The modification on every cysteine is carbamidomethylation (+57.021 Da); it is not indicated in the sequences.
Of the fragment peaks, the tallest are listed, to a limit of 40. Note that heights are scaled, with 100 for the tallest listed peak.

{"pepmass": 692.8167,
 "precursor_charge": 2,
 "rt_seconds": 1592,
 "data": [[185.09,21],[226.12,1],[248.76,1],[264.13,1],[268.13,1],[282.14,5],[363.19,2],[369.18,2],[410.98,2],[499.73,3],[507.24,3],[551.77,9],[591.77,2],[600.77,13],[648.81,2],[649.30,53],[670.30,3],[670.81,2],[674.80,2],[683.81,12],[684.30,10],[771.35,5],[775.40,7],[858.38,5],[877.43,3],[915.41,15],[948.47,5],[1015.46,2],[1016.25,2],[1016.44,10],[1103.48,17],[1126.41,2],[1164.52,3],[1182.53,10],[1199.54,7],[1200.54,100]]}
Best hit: SPPSTGSTYGSSQ[Deamidated]K - 99%
Calculated mass: 1383.6154 Da; Precursor error: +2.5 ppm; Share of listed intensity explained: 85%; Backbone bonds with an ion: 10 of 13; Organism: Homo sapiens
Interpreted peaks: 363.19 is y3 +SQ[Deamidated]K, 507.24 is y5 +GS, 670.30 is y6 +Y, 771.35 is y7 +T, 858.38 is y8 +S, 915.41 is y9 +G, 1016.44 is y10 +T, 1103.48 is y11 +S, 1200.54 is y12 +P, 600.77 is y12++, 649.30 is y13++ +P, 185.09 is b2 +SP, 282.14 is b3 +P, 369.18 is b4 +S, 499.73 is y10-H2O++, 1182.53 is y12-H2O, 591.77 is y12-H2O++, 264.13 is b3-H2O, 683.81 is prec-H2O++, 684.30 is prec-NH3++

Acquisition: The sample originates from Homo sapiens. Experimental condition: run type: fraction series; material: cell lysate tryptic digest; method: 2D SCX-RP UHPLC-MS/MS, long gradients; fraction: SCX 10 mM salt step. Proteins were proteolysed with trypsin. Dissociation method: HCD.